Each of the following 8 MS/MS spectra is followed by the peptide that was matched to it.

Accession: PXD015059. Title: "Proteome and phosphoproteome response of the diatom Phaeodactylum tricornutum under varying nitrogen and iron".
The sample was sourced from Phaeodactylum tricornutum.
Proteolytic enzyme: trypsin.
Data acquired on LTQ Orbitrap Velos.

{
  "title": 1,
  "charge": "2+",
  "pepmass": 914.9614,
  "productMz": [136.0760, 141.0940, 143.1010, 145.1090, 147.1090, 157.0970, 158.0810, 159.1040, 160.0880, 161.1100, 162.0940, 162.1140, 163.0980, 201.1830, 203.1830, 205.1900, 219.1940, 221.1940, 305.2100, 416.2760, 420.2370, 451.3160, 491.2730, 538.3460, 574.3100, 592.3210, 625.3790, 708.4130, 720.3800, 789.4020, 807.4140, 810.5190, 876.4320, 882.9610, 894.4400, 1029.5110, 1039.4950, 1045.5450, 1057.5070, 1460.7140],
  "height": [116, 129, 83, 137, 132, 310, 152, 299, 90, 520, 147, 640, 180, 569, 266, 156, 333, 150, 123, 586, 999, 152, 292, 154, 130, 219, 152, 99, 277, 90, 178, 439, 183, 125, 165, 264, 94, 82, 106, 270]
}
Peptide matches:
#1 (itraq8)-DATQSSYM(ox)SSK(itraq8)	almost certain, 99%
Modifications: an iTRAQ 8-plex tag on the N-terminus, oxidation on M8 and an iTRAQ 8-plex tag on K11
Precursor error: -2.8 ppm
Explained peaks: immonium Y (136.0760); intact tag (305.2100); b1 (420.2370); y1 (451.3160); b2 (491.2730); y2 (538.3460); b3-H2O (574.3100); b3 (592.3210); y3 (625.3790); y4-CH4SO (708.4130); b4 (720.3800); b5-H2O (789.4020); b5 (807.4140); b6-H2O (876.4320); p-CH4SO²⁺ (882.9610); b6 (894.4400); a7 (1029.5110); b7-H2O (1039.4950); y7-CH4SO (1045.5450); b7 (1057.5070)

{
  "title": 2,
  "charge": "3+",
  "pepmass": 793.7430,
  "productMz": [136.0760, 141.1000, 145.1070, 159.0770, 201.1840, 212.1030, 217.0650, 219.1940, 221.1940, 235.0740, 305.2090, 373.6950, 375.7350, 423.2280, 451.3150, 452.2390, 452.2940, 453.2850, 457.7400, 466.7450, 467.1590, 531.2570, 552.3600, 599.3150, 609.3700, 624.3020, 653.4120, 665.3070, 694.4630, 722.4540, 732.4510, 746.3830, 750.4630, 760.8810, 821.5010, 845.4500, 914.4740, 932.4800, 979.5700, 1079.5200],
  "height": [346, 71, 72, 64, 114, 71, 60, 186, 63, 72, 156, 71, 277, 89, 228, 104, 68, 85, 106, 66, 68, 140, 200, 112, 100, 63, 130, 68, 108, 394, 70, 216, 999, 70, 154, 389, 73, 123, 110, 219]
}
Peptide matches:
#1 (itraq8)-M(ox)FFVSM(ox)YSAGTAPTTK(itraq8)	almost certain, 99%
Modifications: an iTRAQ 8-plex tag on the N-terminus, oxidation on M1, oxidation on M6 and an iTRAQ 8-plex tag on K16
Precursor error: -1.7 ppm
Explained peaks: immonium Y (136.0760); int(SA) (159.0770); int(SM(ox)-H2O) (217.0650); int(SM(ox)) (235.0740); intact tag (305.2090); y4²⁺ (375.7350); y1 (451.3150); y2 (552.3600); b2 (599.3150); y3 (653.4120); y4-H2O (732.4510); b3 (746.3830); y4 (750.4630); y5 (821.5010); b4 (845.4500); b5-H2O (914.4740); b5 (932.4800); y7 (979.5700); b6 (1079.5200)

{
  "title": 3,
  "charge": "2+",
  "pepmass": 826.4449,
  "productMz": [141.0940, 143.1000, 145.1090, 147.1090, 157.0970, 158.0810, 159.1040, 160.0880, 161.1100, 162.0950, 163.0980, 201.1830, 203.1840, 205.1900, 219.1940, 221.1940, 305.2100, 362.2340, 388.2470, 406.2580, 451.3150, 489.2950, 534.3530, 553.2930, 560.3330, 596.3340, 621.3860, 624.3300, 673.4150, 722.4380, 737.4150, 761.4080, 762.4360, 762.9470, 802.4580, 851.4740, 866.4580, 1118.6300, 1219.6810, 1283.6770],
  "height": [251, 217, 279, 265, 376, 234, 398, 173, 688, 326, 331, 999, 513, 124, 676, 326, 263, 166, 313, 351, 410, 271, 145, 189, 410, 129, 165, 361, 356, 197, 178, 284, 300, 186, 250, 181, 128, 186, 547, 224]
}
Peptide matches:
#1 (itraq8)-TM(ox)AIETSM(ox)K(itraq8)	highly likely, 90%
Modifications: an iTRAQ 8-plex tag on the N-terminus, oxidation on M2, oxidation on M8 and an iTRAQ 8-plex tag on K9
Precursor error: -1.8 ppm
Explained peaks: intact tag (305.2100); b1 (406.2580); y1 (451.3150); b2-CH4SO (489.2950); y2-CH4SO (534.3530); b2 (553.2930); b3-CH4SO (560.3330); a3 (596.3340); y3-CH4SO (621.3860); b3 (624.3300); b4-CH4SO (673.4150); b4 (737.4150); b5-CH4SO (802.4580); y5-CH4SO (851.4740); b5 (866.4580)

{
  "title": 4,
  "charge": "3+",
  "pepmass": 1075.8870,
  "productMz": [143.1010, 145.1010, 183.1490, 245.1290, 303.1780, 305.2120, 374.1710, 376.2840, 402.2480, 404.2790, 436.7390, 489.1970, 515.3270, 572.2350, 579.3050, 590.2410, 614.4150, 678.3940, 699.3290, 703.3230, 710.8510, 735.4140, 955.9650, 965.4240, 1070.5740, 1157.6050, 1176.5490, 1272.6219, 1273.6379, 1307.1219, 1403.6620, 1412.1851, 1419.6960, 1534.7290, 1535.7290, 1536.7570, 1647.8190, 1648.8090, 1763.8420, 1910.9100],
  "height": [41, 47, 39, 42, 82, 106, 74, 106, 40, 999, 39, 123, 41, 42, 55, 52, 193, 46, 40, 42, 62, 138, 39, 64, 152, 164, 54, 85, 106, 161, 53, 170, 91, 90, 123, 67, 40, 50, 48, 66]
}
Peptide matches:
#1 (itraq8)-VPLPFEDTLFDIDFDSPTHGYLVGAR	almost certain, 99%
Modifications: an iTRAQ 8-plex tag on the N-terminus
Precursor error: +1.7 ppm
Explained peaks: int(PF) (245.1290); y3 (303.1780); intact tag (305.2120); int(PFE) (374.1710); a1 (376.2840); y4 (402.2480); b1 (404.2790); y8²⁺ (436.7390); int(PFED) (489.1970); y5 (515.3270); y11²⁺ (579.3050); int(PFEDT) (590.2410); b3 (614.4150); y6 (678.3940); int(PLPFED) (699.3290); y7 (735.4140); y10 (1070.5740); y11 (1157.6050); y12 (1272.6219); y13 (1419.6960); y14 (1534.7290); y14 iso1 (1535.7290); y15 (1647.8190); y15 iso1 (1648.8090)

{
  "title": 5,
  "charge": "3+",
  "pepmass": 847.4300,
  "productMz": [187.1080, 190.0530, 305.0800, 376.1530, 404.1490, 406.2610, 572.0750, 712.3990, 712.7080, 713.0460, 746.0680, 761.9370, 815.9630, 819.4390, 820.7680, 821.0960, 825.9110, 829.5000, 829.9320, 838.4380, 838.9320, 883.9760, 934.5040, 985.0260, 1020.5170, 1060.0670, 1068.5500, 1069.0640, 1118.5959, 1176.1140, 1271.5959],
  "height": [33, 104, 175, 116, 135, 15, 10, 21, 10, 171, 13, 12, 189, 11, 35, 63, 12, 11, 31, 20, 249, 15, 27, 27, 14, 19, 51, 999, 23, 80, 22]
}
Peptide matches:
#1 (ac)-M(ox)DVPATTEDVK(itraq8)ESAESITVR	highly likely, 90%
Modifications: acetylation on the N-terminus, oxidation on M1 and an iTRAQ 8-plex tag on K11
Precursor error: +2.0 ppm
Explained peaks: b1 (190.0530); b2 (305.0800); a3 (376.1530); b3 (404.1490); y10²⁺ (712.3990); y17³⁺ (713.0460); y18³⁺ (746.0680); y11²⁺ (761.9370); y12²⁺ (819.4390); y13²⁺ (883.9760); y14²⁺ (934.5040); y15²⁺ (985.0260); y17-H2O²⁺ (1060.0670); y17²⁺ (1069.0640); y18²⁺ (1118.5959); y19²⁺ (1176.1140)

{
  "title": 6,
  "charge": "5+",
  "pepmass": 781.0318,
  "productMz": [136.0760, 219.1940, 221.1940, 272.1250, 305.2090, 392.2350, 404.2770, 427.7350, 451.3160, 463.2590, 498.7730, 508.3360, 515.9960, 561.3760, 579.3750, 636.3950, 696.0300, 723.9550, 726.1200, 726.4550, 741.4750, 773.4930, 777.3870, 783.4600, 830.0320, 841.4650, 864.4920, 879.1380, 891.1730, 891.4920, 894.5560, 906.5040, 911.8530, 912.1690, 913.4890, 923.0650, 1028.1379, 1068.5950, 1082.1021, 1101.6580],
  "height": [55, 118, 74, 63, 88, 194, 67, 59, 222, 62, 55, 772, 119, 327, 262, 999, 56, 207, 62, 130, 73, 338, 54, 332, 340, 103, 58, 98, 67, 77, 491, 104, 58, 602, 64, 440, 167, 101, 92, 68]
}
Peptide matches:
#1 (itraq8)-VLATK(itraq8)PLDVIEGPLM(ox)DGM(ox)NVVGDLFGAGK(itraq8)	almost certain, 99%
Modifications: an iTRAQ 8-plex tag on the N-terminus, an iTRAQ 8-plex tag on K5, oxidation on M15, oxidation on M18 and an iTRAQ 8-plex tag on K29
Precursor error: -7.2 ppm
Explained peaks: int(VGD) (272.1250); intact tag (305.2090); y5²⁺ (392.2350); b1 (404.2770); y1 (451.3160); y2 (508.3360); b5²⁺ (561.3760); y3 (579.3750); y4 (636.3950); b8²⁺ (723.9550); b9²⁺ (773.4930); y5 (783.4600); b10²⁺ (830.0320); b11²⁺ (894.5560); b12²⁺ (923.0650); b14²⁺ (1028.1379); y8 (1068.5950); b15²⁺ (1101.6580)

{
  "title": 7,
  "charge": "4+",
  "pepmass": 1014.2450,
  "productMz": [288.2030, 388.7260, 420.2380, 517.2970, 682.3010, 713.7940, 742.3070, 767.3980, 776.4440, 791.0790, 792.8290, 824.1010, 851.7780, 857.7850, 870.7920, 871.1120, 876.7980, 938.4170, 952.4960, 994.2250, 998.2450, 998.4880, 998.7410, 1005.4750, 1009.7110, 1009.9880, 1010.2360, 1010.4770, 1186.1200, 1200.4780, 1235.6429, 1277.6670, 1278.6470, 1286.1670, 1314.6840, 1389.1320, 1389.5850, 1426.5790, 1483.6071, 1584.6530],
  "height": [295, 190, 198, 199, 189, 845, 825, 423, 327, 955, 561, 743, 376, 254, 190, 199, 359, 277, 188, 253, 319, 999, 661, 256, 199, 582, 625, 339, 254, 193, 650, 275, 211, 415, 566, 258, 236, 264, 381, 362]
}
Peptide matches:
#1 (itraq8)-DTALAIGSMLGLVDREHSEAVTGPEM(ox)DSM(ox)SEAELR	highly likely, 90%
Modifications: an iTRAQ 8-plex tag on the N-terminus, oxidation on M26 and oxidation on M29
Precursor error: +5.6 ppm
Explained peaks: y2 (288.2030); b1 (420.2380); y12²⁺ (713.7940); y13²⁺ (742.3070); b19³⁺ (767.3980); b5 (776.4440); b20³⁺ (791.0790); y14²⁺ (792.8290); b21³⁺ (824.1010); b22³⁺ (857.7850); b23³⁺ (876.7980); y8 (938.4170); p-CH4SO⁴⁺ (998.2450); p-CH4SO⁴⁺ iso1 (998.4880); p-CH4SO⁴⁺ iso2 (998.7410); p-NH3⁴⁺ (1009.9880); p-NH3⁴⁺ iso1 (1010.2360); b20²⁺ (1186.1200); y10 (1200.4780); b21²⁺ (1235.6429); b22-NH3²⁺ (1277.6670); b22²⁺ (1286.1670); b23²⁺ (1314.6840); y25²⁺ (1389.1320); y12 (1426.5790); y13 (1483.6071); y14 (1584.6530)

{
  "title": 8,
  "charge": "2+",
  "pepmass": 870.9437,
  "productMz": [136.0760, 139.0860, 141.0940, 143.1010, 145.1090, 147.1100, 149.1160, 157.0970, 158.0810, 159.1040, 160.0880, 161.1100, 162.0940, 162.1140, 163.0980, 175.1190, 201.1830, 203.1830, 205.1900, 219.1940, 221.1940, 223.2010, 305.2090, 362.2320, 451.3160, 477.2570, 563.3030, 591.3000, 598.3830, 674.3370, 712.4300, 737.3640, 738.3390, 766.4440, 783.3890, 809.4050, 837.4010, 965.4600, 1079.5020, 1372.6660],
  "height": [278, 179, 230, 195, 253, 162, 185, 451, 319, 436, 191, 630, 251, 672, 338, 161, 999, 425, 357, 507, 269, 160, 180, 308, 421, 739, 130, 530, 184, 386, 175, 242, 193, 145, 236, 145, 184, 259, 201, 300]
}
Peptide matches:
#1 (itraq8)-GDNM(ox)YQNFK(itraq8)	almost certain, 99%
Modifications: an iTRAQ 8-plex tag on the N-terminus, oxidation on M4 and an iTRAQ 8-plex tag on K9
Precursor error: -1.9 ppm
Explained peaks: immonium Y (136.0760); intact tag (305.2090); b1 (362.2320); y1 (451.3160); b2 (477.2570); a3 (563.3030); b3 (591.3000); y2 (598.3830); b4-CH4SO (674.3370); y3 (712.4300); b4 (738.3390); b5-CH4SO (837.4010); b6-CH4SO (965.4600); b7-CH4SO (1079.5020)